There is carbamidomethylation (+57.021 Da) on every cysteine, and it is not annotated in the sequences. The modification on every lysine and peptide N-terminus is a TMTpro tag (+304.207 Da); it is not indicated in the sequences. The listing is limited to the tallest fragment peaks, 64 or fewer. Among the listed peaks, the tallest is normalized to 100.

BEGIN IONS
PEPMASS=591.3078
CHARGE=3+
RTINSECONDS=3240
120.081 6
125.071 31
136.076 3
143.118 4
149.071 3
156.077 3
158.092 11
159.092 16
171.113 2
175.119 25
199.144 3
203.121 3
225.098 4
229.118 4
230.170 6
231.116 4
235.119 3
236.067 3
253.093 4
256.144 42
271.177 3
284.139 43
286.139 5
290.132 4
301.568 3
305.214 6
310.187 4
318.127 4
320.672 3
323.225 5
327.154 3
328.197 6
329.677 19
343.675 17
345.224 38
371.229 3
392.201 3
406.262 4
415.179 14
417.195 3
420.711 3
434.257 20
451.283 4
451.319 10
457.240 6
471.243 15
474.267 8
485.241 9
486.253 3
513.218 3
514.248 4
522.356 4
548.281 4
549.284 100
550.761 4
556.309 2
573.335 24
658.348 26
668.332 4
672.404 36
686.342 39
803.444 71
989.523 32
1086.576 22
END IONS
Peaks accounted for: {"y1": 175.119, "y3": 345.224, "y4": 474.267, "y5": 573.335, "y6": 672.404, "y7": 803.444, "y8": 989.523, "y9": 1086.576, "b1": 434.257, "b2": 549.284, "b3": 686.342, "b3++": 343.675, "b4++": 392.201, "b5++": 485.241, "b6++": 550.761, "y1-NH3": 158.092, "y2-NH3": 271.177, "y3-NH3": 328.197, "y4-NH3": 457.240, "y5-NH3": 556.309, "b3-H2O": 668.332, "a1": 406.262, "a3": 658.348, "internal-GI-CO": 143.118, "internal-GI": 171.113, "internal-VV": 199.144, "internal-MV-CO": 203.121, "internal-DH-CO": 225.098, "internal-VE": 229.118, "internal-MV": 231.116, "internal-HP": 235.119, "internal-DH": 253.093, "internal-PW-CO": 256.144, "internal-PW": 284.139, "internal-VEG": 286.139, "internal-WM-CO": 290.132, "internal-WM": 318.127, "internal-PWM": 415.179, "internal-WMV": 417.195, "internal-PWMV": 514.248, "immonium W": 159.092, "tag ion": 305.214}
Candidate peptides:
* EDHPWMVVEGIR, probability 0.99
Matched intensity: 83%
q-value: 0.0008
Taxon: Rattus norvegicus
Stretches of unproven order: G10-I11

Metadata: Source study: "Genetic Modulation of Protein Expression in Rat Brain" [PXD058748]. The sample analysed here came from Rattus norvegicus. Experimental condition: material: whole brain. The peptides come from proteins digested with trypsin. Acquisition details: instrument Orbitrap Fusion, fragmentation HCD.